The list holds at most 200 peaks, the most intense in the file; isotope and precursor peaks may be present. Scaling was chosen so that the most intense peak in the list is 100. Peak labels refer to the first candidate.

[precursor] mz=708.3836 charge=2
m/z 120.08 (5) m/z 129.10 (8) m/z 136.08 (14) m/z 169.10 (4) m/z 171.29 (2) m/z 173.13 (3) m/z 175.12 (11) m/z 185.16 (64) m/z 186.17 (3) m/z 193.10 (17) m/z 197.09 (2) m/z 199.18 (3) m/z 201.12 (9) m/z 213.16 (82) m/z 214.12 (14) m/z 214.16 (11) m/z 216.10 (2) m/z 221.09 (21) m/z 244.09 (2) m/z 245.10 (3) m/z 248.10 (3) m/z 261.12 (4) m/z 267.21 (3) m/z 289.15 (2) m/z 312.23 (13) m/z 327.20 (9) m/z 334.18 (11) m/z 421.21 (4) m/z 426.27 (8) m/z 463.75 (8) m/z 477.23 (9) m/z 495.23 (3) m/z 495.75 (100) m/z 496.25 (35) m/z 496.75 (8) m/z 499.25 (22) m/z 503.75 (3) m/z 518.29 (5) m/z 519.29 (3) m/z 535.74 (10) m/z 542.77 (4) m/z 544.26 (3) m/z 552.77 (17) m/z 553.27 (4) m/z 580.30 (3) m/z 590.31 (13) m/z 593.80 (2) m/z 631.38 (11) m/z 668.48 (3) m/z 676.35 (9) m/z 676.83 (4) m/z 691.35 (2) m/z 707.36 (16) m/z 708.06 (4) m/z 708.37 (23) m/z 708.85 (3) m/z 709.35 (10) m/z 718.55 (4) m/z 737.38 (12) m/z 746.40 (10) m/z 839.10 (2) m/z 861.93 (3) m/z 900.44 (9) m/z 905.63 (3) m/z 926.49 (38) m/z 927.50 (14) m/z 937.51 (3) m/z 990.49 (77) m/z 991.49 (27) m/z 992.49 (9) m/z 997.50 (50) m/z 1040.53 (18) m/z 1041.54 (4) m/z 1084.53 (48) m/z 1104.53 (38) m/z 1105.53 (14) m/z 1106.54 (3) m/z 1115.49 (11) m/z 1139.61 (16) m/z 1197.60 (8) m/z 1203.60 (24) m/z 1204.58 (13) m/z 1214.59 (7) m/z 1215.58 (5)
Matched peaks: 175.12 -> y1, 185.16 -> a2, 186.17 -> a2 isotope, 213.16 -> b2, 214.12 -> int. VN, 214.16 -> b2 isotope, 245.10 -> int. PM(+15.99), 312.23 -> b3, 327.20 -> int. IVN, 426.27 -> b4, 463.75 -> y8-CH4SO^2, 495.75 -> y8^2, 496.25 -> y8^2 isotope, 496.75 -> y8^2 2nd isotope, 518.29 -> y4, 519.29 -> y4 isotope, 544.26 -> y9-NH3^2, 552.77 -> y9^2, 553.27 -> y9^2 isotope, 593.80 -> y10-NH3^2, 631.38 -> y5, 746.40 -> y6, 926.49 -> y8-CH4SO, 927.50 -> y8-CH4SO isotope, 990.49 -> y8, 991.49 -> y8 isotope, 992.49 -> y8 2nd isotope, 1040.53 -> y9-CH4SO, 1041.54 -> y9-CH4SO isotope, 1104.53 -> y9, 1139.61 -> y10-CH4SO, 1203.60 -> y10
Candidate sequences:
#1 VIVNPM(+15.99)DLETIR 99%
Mods: oxidation on M6
Precursor error: +2.6 ppm
Matched intensity: 60%
Bonds covered: 7 of 11
Source protein: Transcription initiation factor TFIID subunit 1 (TAF1, P21675)
Taxon: Homo sapiens
Neutral mass: 1414.753 Da
Order not fixed by the main ion series: V1-I2, P5-M6, E9-I11

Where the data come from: Sample organism: Homo sapiens. Experimental condition: strain: HEK293T; material: cells. Digestion enzyme: trypsin. The peptide ions were fragmented by HCD.